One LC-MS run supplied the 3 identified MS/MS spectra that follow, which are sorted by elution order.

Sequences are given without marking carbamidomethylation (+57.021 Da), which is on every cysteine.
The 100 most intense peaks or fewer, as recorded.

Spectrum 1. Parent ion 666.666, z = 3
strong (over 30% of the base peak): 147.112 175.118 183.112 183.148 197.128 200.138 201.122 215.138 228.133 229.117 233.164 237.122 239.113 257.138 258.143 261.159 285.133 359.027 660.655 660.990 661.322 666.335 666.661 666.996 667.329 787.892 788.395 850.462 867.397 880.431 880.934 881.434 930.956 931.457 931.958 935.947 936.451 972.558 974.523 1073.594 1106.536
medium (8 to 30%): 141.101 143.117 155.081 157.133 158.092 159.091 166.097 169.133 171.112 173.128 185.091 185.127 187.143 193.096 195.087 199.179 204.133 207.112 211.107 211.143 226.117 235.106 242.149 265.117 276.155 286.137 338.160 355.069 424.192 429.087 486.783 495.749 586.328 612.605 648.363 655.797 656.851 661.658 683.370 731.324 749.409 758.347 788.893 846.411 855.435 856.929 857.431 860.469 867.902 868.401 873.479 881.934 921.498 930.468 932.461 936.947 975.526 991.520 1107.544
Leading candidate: HTGQPLETIESVMERDR - fairly high, 90%
Fragment assignments:
mz,ion
158.092,y1-NH3
175.118,y1
239.113,b2
424.192,b4
660.655,parent-H2O+++
660.990,parent-H2O+++ iso1
661.322,parent-H2O+++ iso2
661.658,parent-H2O+++ iso3
666.661,parent+++
666.996,parent+++ iso1
667.329,parent+++ iso2
787.892,y13++
788.395,y13++ iso1
788.893,y13++ iso2
880.431,y15++
880.934,y15++ iso1
881.434,y15++ iso2
881.934,y15++ iso3
930.956,y16++
931.457,y16++ iso1
931.958,y16++ iso2
932.461,y16++ iso3
1106.536,b10
1107.544,b10 iso1

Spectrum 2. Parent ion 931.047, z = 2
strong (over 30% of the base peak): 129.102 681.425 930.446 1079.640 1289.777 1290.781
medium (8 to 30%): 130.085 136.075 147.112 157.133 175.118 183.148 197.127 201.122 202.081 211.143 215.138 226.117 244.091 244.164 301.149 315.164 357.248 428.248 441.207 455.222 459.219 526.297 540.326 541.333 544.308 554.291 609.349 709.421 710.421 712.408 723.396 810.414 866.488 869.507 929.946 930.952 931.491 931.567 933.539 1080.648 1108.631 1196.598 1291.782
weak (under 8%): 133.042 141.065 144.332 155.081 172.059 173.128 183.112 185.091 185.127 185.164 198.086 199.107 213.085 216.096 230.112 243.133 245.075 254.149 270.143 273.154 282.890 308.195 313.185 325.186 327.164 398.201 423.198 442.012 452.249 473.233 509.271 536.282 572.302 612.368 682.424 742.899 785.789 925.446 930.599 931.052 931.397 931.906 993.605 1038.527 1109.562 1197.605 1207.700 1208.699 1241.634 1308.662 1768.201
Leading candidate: GTISGGVPIPISTPQVPLK - fairly high, 85%
Fragment assignments:
mz,ion
129.102,y1-H2O
130.085,y1-NH3
141.065,b2-H2O
147.112,y1
202.081,internal SGG
244.164,a3
254.149,b3-H2O
301.149,internal SGGV
308.195,internal PIP
315.164,internal ISGG
325.186,internal PQV
327.164,internal TPQ
357.248,y3
398.201,b5-H2O
455.222,b6-H2O
473.233,b6
540.326,y10++
544.308,a7
554.291,b7-H2O
572.302,b7
681.425,y6
682.424,y6 iso1
869.507,y8
1079.640,y10
1080.648,y10 iso1
1289.777,y12
1290.781,y12 iso1
1291.782,y12 iso2

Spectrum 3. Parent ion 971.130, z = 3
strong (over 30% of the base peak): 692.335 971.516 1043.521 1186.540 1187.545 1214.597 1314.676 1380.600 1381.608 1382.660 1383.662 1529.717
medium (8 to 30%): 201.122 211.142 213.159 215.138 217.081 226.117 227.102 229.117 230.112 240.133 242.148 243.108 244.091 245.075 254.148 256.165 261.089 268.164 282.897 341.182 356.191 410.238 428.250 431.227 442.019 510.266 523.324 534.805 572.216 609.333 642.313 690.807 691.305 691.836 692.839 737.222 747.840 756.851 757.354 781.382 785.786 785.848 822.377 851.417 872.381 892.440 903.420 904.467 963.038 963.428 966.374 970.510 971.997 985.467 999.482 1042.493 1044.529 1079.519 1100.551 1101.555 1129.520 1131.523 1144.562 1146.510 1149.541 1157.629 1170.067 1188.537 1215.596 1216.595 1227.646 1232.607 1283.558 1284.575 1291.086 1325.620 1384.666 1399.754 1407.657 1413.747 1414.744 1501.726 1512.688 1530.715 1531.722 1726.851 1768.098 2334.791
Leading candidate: TRLVGDESLENWEPVGSGGFGDVYTAR - fairly high, 90%
Fragment assignments:
mz,ion
254.148,internal PVG
341.182,internal PVGS
510.266,y4
609.333,y5
691.836,y14++
692.335,b12-NH3++
692.839,b12-NH3++ iso1
747.840,y15-NH3++
756.851,b13-NH3++
757.354,b13-NH3++ iso1
781.382,y7
985.467,y9
1042.493,y10
1100.551,b10
1101.555,b10 iso1
1129.520,y11
1186.540,y12
1187.545,y12 iso1
1214.597,b11
1215.596,b11 iso1
1216.595,b11 iso2
1382.660,y14
1383.662,y14 iso1
1384.666,y14 iso2
1501.726,a13
1512.688,b13-NH3
1529.717,b13
1530.715,b13 iso1
1531.722,b13 iso2

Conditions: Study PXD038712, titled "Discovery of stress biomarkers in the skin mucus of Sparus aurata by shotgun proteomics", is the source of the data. Species sampled: Sparus aurata. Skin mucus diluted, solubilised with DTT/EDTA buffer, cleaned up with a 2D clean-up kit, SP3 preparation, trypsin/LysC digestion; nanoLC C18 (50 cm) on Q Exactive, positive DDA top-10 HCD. Conditions of this sample: material: skin mucus; treatment: hypoxia. Proteolysis: trypsin. Instrument = Q Exactive.